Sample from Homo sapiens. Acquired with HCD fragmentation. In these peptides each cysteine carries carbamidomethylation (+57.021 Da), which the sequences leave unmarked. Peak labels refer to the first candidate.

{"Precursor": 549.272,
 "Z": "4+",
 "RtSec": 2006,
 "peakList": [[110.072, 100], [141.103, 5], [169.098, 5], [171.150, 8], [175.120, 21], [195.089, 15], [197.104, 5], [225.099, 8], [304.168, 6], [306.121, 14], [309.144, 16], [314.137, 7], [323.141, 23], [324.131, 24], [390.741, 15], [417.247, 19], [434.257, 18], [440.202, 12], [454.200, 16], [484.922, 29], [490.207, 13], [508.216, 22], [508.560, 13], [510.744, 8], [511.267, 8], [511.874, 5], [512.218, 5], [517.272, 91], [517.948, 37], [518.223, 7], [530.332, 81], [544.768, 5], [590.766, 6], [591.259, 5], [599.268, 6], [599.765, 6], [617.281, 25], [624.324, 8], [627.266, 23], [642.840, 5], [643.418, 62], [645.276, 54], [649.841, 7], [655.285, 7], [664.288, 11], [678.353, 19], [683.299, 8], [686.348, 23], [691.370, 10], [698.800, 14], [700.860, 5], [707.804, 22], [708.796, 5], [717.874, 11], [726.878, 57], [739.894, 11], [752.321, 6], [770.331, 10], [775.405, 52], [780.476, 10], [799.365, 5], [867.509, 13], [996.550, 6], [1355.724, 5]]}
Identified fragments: [(175.12, "y1+ +R"), (417.25, "y3+ +LE"), (530.33, "y4+ +L"), (643.42, "y5+ +I"), (780.48, "y6+ +H"), (390.74, "y6++"), (867.51, "y7+ +S"), (434.26, "y7++"), (996.55, "y8+ +E"), (649.84, "y12++"), (678.35, "y13++ +G"), (726.88, "y14++ +P"), (484.92, "y14+++"), (775.41, "y15++ +P"), (517.27, "y15+++"), (624.32, "y18+++ +PSH"), (686.35, "y20+++ +GE"), (195.09, "b2+ +HG"), (324.13, "b3+ +E"), (508.22, "b5+ +PS"), (645.28, "b6+ +H"), (323.14, "b6++"), (599.77, "b13++"), (664.29, "b14++ +E"), (707.80, "b15++ +S"), (717.87, "y14-H2O++"), (306.12, "b3-H2O+"), (490.21, "b5-H2O+"), (627.27, "b6-H2O+"), (314.14, "b6-H2O++"), (590.77, "b13-H2O++"), (655.29, "b14-H2O++"), (698.80, "b15-H2O++"), (617.28, "a6+"), (544.77, "prec-H2O++++"), (197.10, "int(SH-CO)"), (225.10, "int(SH)"), (110.07, "imm H")]
Proposed peptides:
#1 HGEPSHPPGGSGTESHILLER (99%)
Modifications: none
Share of listed intensity explained: 80%
Cleavages seen: 15 of 20
Protein: Protein cordon-bleu (COBL, O75128)
Species: Homo sapiens